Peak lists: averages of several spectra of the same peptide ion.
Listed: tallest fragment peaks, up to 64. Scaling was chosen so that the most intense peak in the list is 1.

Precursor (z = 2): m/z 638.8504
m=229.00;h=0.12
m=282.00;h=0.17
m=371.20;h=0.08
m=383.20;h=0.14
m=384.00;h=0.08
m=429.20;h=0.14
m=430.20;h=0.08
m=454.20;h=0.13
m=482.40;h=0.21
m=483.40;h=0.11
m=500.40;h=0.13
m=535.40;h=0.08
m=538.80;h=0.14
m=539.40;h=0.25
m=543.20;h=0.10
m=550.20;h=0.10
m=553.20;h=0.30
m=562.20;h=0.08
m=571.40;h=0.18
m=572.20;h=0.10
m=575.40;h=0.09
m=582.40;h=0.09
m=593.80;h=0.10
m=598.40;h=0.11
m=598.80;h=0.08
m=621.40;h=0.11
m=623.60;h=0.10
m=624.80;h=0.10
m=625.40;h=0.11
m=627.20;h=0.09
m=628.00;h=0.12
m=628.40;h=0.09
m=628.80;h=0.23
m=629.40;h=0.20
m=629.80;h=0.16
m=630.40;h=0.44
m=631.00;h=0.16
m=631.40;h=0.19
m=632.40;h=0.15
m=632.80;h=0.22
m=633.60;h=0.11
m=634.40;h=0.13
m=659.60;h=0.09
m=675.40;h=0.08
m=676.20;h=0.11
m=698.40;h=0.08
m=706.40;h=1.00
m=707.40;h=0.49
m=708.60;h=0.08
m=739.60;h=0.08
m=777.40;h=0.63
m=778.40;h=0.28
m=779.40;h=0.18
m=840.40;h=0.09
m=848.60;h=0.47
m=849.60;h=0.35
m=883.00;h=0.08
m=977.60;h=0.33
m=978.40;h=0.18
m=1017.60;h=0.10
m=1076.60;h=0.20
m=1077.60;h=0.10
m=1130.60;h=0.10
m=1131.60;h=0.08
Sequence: VTVEAAPYWIK
Certainty: high
Could also be: nothing close
Monoisotopic mass: 1275.6863 Da
Marked peaks: y5 (706.40) | y6 (777.40) | y5 isotope (707.40) | y7 (848.60) | y8 (977.60) | y6 isotope (778.40) | b5-H2O (482.40) | y9 (1076.60) | y8 isotope (978.40) | b6 (571.40) | y9 2+ (538.80) | b4 (429.20) | b5 (500.40) | b9 (1017.60) | y9 isotope (1077.60) | b10 (1130.60) | b10 isotope (1131.60)

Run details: The material is from Danio rerio. Precursors were fragmented using CID. Low-resolution MS/MS; allow 0.5 m/z on fragment masses.